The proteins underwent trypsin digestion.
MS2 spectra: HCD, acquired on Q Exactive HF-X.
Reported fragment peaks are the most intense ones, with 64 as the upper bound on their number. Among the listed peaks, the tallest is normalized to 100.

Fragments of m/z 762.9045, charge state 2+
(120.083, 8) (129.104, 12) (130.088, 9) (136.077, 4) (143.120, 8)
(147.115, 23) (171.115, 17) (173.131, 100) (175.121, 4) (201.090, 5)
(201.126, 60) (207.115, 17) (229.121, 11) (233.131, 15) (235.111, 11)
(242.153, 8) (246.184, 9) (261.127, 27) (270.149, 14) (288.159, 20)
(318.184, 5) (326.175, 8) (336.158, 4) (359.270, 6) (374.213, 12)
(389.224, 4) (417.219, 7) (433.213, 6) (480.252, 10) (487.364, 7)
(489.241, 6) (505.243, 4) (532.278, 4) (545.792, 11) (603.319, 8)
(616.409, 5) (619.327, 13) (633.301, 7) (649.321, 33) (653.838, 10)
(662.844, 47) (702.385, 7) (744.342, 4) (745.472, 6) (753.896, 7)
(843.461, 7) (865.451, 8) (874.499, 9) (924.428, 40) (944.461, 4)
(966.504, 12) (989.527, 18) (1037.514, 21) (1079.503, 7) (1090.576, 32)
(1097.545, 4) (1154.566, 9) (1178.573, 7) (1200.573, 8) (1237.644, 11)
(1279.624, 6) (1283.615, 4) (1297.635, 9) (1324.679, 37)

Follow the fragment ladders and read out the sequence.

The neutral mass of the precursor (m/z 762.9045, 2+) is 1523.794 Da.

y series, C-terminal residue first, counted from water plus a proton (19.018):
y1 147.115: +128.097 = K
y2 246.184: +99.069 = V
y3 359.270: +113.086 = L/I
y4 487.364: +128.094 = K
y5 616.409: +129.045 = E
y7 874.499: +258.090 = possibly E + E
y8 989.527: +115.028 = D
y9 1090.576: +101.049 = T
y10 1237.644: +147.068 = F
y11 1324.679: +87.035 = S
From the last y ion up to MH+: 200.12 = a gap that could be L/I + S, or T + V

We read the b series from the N-terminus, starting from a proton (1.007):
b2 201.126: +200.119 = a gap that could be L/I + S, or T + V
b3 288.159: +87.033 = S
b 1279.624: +991.465 = a stretch that the mass alone does not identify
Remainder from the last b ion to MH+ minus water: 227.17 = a gap that could be K + V

Reading, N- to C-terminus: {200.119}SFTD{258.090}EKLVK (unresolved stretches are given as masses). L = Leu or Ile.

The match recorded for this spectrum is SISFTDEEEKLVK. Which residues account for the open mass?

- SI: calculated 200.116, observed 200.119
- EE: calculated 258.085, observed 258.090
Whole peptide: calculated 1523.772 Da, measured 1523.794.

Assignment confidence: 99%
Labelled peaks: {"F immonium": 120.083, "y_1-H2O": 129.104, "y_1-NH3": 130.088, "y_1": 147.115, "a_2": 173.131, "b_2": 201.126, "internal-SF-CO": 207.115, "internal-SF": 235.111, "y_2": 246.184, "b_3-H2O": 270.149, "b_3": 288.159, "internal-SFT": 336.158, "y_3": 359.270, "b_4-H2O": 417.219, "y_4": 487.364, "y_9^2": 545.792, "y_5": 616.409, "y_10^2": 619.327, "b_6-H2O": 633.301, "y_11-H2O^2": 653.838, "y_11^2": 662.844, "precursor-H2O^2": 753.896, "y_7": 874.499, "y_8": 989.527, "y_9": 1090.576, "y_10": 1237.644, "b_11": 1279.624, "y_11": 1324.679}
Likely interfering peptide: VAAEGMTYVAVDGNK (2+, m/z 762.88): b_2 171.115, b_3 242.153, y_4 433.213, y_5 532.278, y_6 603.319, y_7 702.385, y_8 865.451, y_9 966.504, y_10 1097.545, y_11 1154.566, y_12 1283.615